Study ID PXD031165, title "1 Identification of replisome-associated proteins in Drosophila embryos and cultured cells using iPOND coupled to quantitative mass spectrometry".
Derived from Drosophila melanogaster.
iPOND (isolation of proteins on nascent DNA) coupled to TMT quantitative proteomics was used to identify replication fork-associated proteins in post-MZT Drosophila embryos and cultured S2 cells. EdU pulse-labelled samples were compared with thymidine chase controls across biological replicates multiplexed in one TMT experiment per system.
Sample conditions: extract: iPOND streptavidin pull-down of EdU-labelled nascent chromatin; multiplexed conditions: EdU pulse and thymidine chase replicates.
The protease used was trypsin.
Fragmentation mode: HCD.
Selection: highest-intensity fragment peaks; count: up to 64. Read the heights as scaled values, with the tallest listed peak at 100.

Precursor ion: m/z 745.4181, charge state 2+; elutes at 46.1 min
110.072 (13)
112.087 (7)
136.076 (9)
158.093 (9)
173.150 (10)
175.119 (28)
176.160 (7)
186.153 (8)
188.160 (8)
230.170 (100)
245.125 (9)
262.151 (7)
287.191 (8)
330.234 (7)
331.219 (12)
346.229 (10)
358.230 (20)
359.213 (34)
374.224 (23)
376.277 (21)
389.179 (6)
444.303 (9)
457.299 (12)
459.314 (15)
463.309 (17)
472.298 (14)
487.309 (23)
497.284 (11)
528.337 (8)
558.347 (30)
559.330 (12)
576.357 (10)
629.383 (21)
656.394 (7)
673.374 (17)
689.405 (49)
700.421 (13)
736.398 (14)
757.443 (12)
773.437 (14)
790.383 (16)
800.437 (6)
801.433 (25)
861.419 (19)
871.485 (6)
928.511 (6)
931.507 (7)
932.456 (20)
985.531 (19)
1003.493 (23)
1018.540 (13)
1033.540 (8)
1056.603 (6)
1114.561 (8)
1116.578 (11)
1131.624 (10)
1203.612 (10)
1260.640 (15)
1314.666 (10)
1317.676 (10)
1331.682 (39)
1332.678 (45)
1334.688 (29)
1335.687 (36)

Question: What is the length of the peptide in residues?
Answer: Its length is 9 residues.

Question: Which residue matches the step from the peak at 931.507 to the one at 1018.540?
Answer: Difference 87.033, in line with serine (S) (residue mass 87.032).

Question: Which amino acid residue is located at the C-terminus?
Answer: Lysine (K)

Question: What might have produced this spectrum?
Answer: (+229.16)-EISNQPESK(+229.16) (prob. 0.99)

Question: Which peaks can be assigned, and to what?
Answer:
m/z 376.277: y1
m/z 463.309: y2
m/z 689.405: y4
m/z 931.507: y6
m/z 1018.540: y7
m/z 1131.624: y8
m/z 359.213: b1
m/z 472.298: b2
m/z 559.330: b3
m/z 673.374: b4
m/z 801.433: b5
m/z 1114.561: b8
m/z 800.437: y5-NH3
m/z 331.219: a1
m/z 444.303: a2
m/z 773.437: a5
m/z 230.170: intact tag

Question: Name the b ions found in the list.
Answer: b1, b2, b3, b4, b5 and b8.

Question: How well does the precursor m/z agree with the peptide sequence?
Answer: The calculated m/z comes out at 745.4168, for an error of +1.8 ppm.

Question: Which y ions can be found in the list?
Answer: y1, y2, y4, y6, y7 and y8.